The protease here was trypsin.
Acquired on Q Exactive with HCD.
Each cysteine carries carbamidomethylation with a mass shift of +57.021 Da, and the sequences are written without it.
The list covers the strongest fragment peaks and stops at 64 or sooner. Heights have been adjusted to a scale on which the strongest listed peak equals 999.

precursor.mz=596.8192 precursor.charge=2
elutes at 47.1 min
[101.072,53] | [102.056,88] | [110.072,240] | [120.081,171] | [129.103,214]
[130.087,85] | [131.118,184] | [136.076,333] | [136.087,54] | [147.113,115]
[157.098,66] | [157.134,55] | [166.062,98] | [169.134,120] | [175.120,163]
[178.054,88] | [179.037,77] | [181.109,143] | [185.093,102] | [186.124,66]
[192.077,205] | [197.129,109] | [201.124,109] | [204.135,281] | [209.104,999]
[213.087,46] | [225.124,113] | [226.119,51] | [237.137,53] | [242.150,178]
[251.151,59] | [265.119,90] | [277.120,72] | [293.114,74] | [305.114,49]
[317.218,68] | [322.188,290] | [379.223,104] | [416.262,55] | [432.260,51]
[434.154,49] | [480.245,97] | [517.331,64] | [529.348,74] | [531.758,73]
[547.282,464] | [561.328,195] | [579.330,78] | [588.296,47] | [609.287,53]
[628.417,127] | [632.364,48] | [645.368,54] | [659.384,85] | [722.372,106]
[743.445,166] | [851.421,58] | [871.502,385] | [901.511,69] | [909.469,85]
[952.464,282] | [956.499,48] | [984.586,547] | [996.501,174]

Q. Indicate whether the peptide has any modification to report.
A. No modification to report.

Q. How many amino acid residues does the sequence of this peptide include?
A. 11 residues in total.

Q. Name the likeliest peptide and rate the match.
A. VPSNYDSLIGK, 0.99

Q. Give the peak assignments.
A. 147.113: y1+ +K; 204.135: y2+ +G; 317.218: y3+ +I; 517.331: y5+ +SL; 632.364: y6+ +D; 909.469: y8+ +NY; 996.501: y9+ +S; 547.282: y10++ +P; 197.129: b2+ +VP; 129.103: y1-H2O+; 130.087: y1-NH3+; 186.124: y2-H2O+; 169.134: a2+; 588.296: precursor-NH3++; 136.076: Y immonium

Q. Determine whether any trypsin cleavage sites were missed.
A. None present.

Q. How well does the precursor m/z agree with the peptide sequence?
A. Referenced to the computed m/z of 596.8141, the error is +8.6 ppm.

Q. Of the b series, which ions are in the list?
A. b2.